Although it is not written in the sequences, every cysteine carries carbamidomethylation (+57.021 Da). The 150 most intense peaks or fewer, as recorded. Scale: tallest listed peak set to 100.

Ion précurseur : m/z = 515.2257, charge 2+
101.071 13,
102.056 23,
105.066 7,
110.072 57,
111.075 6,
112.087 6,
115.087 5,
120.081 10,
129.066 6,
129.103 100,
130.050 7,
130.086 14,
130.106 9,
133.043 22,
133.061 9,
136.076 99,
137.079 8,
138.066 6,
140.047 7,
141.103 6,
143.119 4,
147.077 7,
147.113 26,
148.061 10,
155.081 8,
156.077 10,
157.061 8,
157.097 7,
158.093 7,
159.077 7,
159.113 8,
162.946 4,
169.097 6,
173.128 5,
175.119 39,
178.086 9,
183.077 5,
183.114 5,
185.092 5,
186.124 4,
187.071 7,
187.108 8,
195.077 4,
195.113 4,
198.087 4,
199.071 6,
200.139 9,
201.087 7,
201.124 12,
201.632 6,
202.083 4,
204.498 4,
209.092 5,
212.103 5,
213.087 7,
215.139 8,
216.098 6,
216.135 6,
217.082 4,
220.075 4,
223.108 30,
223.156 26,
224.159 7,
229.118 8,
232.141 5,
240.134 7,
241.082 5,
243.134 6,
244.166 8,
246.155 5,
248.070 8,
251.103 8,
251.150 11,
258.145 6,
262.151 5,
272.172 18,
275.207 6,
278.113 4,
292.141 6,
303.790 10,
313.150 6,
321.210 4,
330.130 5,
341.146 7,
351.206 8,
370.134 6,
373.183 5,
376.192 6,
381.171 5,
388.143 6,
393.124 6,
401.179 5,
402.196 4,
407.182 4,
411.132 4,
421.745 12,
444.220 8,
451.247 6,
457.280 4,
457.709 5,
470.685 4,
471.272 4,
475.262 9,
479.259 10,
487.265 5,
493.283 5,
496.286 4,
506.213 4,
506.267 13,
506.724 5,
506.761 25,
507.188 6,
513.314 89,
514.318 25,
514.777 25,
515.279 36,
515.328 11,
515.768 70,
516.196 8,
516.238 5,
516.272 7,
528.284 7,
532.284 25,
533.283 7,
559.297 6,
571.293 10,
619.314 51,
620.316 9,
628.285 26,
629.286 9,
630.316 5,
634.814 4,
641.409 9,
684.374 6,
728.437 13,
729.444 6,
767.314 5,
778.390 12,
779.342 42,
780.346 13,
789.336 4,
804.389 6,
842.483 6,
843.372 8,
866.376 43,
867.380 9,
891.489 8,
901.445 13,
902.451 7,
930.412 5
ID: YSCSGVNSR
Est. probability: 99%
Modified residues: only the fixed ones | From protein: Hemicentin-1-like (LOC116295559, A0A6P8I2Y8) | Position in protein: 1256-1264 | Precursor neutral mass: 1028.437 Da
Fragment matches:
- imm. R-NH3, 112.087
- imm. C(cam), 133.043
- imm. Y, 136.076
- imm. Y M+1, 137.079
- y1-NH3+, 158.093
- y1+, 175.119
- a2+, 223.108
- b2+, 251.103
- y2+, 262.151
- y3+, 376.192
- y7-H2O++, 381.171
- b3-H2O+, 393.124
- b3+, 411.132
- y4+, 475.262
- prec-H2O++, 506.213
- y5+, 532.284
- y5+ M+1, 533.283
- y6+, 619.314
- y6+ M+1, 620.316
- y7+, 779.342
- y7+ M+1, 780.346
- y8+, 866.376
- y8+ M+1, 867.380

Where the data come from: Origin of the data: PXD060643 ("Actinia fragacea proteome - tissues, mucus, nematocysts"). The sample was obtained from Actinia fragacea. The sample: extract: SDT buffer protein extract, trypsin digest. The protease used was trypsin. Tandem mass spectra were obtained on Q Exactive HF by means of HCD fragmentation.